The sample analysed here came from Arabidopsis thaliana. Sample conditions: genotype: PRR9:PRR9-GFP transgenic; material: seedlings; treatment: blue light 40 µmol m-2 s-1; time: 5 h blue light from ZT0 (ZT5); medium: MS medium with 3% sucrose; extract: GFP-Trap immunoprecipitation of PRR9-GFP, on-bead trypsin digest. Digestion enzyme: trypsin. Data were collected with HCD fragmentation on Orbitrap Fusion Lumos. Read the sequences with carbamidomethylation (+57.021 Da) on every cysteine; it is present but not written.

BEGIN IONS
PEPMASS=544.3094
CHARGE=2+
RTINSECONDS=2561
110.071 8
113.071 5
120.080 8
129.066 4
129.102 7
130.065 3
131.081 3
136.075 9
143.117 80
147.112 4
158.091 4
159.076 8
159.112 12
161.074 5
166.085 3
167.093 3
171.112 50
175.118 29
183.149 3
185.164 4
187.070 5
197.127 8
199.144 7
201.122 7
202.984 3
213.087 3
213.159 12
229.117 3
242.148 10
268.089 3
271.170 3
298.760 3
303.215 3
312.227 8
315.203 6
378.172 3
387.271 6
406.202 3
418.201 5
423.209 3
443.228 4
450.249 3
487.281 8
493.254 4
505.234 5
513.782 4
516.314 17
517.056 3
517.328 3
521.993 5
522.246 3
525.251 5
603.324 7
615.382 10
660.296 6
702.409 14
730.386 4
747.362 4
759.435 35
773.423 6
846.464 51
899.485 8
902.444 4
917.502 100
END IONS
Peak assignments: {"175.118": "y1+ +R", "387.271": "y3+ +VI", "516.314": "y4+ +E", "615.382": "y5+ +V", "702.409": "y6+ +S", "759.435": "y7+ +G", "846.464": "y8+ +S", "917.502": "y9+ +A", "171.112": "b2+ +AV", "242.148": "b3+ +A", "158.091": "y1-NH3+", "899.485": "y9-H2O+", "450.249": "y9-H2O++", "143.117": "a2+", "131.081": "int. AS-CO", "159.076": "int. AS", "185.164": "int. VI-CO", "201.122": "int. VE-CO", "213.159": "int. VI", "229.117": "int. VE"}
Proposed sequence: AVASGSVEVIR
P(correct): 99%
Modifications: none
Formula: C46H82N14O16
Theoretical neutral mass: 1086.6033 Da
Bond coverage: 8 of 10
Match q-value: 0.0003
Neutral mass: 1086.604 Da
Residues whose order the peaks leave open: A1-V2, V9-I10